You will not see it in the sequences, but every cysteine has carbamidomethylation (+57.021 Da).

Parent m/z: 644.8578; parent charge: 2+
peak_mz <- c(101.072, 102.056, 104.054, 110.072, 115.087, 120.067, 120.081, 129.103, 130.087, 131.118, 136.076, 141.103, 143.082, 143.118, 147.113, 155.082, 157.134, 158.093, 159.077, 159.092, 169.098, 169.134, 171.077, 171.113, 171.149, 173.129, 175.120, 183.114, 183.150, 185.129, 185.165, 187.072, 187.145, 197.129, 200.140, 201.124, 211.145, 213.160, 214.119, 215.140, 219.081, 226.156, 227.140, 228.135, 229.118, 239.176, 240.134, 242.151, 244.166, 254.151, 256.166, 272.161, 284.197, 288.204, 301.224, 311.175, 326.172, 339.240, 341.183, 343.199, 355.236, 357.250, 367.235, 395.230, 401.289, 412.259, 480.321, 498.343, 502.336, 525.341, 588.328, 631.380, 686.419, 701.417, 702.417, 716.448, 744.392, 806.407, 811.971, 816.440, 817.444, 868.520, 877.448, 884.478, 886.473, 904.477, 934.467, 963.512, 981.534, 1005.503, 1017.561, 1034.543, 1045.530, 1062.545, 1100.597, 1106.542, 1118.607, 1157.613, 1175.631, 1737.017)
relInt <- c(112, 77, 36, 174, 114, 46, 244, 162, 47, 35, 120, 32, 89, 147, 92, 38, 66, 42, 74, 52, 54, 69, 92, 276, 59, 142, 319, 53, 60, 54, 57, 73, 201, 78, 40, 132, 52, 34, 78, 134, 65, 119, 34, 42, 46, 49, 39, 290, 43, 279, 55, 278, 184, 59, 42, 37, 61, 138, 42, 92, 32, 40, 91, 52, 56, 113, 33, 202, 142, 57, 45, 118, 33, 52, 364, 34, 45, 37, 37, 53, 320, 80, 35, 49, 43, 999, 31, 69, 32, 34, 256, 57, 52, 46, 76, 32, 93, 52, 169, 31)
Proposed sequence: LGTLSDAETLIR
Probability: 0.99
Modifications: none | Molecular formula: C55H97N15O20 | Theoretical neutral mass: 1287.7034 Da | Matched intensity: 53% | Backbone bonds with an ion: 11 of 11 | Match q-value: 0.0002 | Organism: Streptomyces rimosus | Order taken from the database: none
Peak identities: 175.120 y_1; 288.204 y_2; 401.289 y_3; 502.336 y_4; 631.380 y_5; 702.417 y_6; 817.444 y_7; 904.477 y_8; 1017.561 y_9; 1118.607 y_10; 1175.631 y_11; 171.113 b_2; 272.161 b_3; 158.093 y_1-NH3; 343.199 y_6-NH3++; 886.473 y_8-H2O; 1100.597 y_10-H2O; 1157.613 y_11-H2O; 254.151 b_3-H2O; 367.235 b_4-H2O; 143.118 a_2; 244.166 a_3; 159.077 int(GT); 173.129 int(LS-CO); 183.114 int(LS-H2O); 187.072 int(DA); 187.145 int(TL-CO); 197.129 int(TL-H2O); 201.124 int(LS); 215.140 int(TL); 102.056 imm E

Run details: The analysed material came from Streptomyces rimosus subsp. rimosus. Sample conditions: material: cells. Cleavage enzyme: trypsin. Run on Q Exactive HF. The peak lists were processed by MaxQuant, which moves fragments of known charge to their 1+ m/z.